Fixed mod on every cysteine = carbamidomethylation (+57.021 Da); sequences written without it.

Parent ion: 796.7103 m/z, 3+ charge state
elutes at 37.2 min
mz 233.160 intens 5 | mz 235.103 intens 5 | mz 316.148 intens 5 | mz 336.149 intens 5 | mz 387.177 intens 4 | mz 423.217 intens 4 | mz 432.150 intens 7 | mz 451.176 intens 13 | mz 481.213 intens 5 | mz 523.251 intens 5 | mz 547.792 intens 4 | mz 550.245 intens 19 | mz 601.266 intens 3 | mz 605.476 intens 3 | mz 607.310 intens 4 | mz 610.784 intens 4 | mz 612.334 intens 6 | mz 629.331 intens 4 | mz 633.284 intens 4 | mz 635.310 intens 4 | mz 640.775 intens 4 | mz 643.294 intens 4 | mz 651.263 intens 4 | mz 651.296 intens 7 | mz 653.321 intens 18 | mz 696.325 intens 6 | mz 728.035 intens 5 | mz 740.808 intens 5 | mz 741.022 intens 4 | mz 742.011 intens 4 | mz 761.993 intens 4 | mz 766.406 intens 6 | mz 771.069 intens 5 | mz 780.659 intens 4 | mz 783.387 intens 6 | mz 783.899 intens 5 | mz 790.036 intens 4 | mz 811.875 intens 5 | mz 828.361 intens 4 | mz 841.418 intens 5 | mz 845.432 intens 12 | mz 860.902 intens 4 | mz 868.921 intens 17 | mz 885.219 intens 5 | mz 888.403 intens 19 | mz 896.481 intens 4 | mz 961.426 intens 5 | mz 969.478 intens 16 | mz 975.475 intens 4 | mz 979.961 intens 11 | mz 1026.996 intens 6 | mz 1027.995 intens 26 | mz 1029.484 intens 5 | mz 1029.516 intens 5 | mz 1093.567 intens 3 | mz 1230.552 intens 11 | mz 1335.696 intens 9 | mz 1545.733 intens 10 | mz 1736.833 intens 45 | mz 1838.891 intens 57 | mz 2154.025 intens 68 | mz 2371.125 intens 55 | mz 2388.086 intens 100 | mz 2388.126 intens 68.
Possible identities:
1. AYTDVTGDTENKPMVIGGGTYAK, high, 90%
Modified residues: none | Chemical formula: C103H162N26O37S | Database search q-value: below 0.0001 | Measured neutral mass: 2387.109 Da
Fragment matches:
y21 2154.025
p 2388.126
y18 1838.891
b17-NH3++ 888.403
b5 550.245
y7 653.321
y19++ 969.478
b4 451.176
y13 1335.696
b6 651.296
y8 766.406
y15++ 783.387
y20++ 1026.996
internal TDV 316.148
b3 336.149
b2 235.103
b15++ 811.875
b6-H2O 633.284
y17-NH3++ 860.902
y7-H2O 635.310
y11 1093.567

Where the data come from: The protease used was trypsin.